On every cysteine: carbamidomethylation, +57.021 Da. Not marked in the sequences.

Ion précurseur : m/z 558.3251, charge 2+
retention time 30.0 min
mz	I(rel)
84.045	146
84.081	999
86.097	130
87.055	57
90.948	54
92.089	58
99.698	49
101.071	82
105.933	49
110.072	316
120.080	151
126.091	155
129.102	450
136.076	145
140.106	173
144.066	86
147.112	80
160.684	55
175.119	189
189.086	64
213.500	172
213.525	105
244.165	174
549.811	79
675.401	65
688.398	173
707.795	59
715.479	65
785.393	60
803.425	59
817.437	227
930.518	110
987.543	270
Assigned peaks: y1 (175.119); y5 (688.398); y6 (817.437); y7 (930.518); y8 (987.543); precursor-NH3 2+ (549.811); imm. E-H2O (84.045); imm. K-NH3 (84.081); imm. L/I (86.097)
Candidates, best first: {"KGIEESLK[+56.0262]R": 0.85, "anything else": 0.15}
Modifications: propionylation on K8; Elemental formula: C48H86N14O16; Calculated mass: 1114.6346 Da; Backbone bonds with an ion: 5 of 8; Taxon: Mus musculus; Observed mass: 1114.636 Da

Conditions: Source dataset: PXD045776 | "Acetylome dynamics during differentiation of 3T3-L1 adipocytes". Taxonomy: Mus musculus. Conditions of this sample: strain: 3T3-L1; material: differentiating adipocyte cells; extract: acetyl-lysine peptide immunoaffinity enrichment. Digestion: trypsin. The spectra were recorded on Q Exactive HF.